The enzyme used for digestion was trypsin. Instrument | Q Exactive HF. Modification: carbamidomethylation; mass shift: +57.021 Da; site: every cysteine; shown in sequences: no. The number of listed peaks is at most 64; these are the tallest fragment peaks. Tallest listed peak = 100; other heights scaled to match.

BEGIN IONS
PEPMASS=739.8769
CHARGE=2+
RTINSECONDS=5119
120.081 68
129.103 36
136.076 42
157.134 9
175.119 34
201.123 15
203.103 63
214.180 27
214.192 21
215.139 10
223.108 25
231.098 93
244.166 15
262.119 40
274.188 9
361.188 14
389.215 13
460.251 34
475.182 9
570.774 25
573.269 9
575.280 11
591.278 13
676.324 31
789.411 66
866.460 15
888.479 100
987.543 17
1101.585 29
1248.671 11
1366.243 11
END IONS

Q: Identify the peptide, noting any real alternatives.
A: TEFNVVLTDAGANK 0.99

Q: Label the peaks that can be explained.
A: 120.08 (imm(F)); 129.10 (y1-H2O); 203.10 (a2); 215.14 (internal-LT); 231.10 (b2); 262.12 (internal-FN); 361.19 (internal-FNV); 389.22 (y4); 460.25 (y5); 475.18 (b4-NH3); 573.27 (b5-H2O); 575.28 (y6); 591.28 (b5); 676.32 (y7); 789.41 (y8); 888.48 (y9); 987.54 (y10); 1101.59 (y11); 1248.67 (y12)

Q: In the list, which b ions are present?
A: b2 and b5.

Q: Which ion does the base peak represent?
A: The peak at m/z 888.479 is y9: the last 9 residues (VLTDAGANK), charge 1+.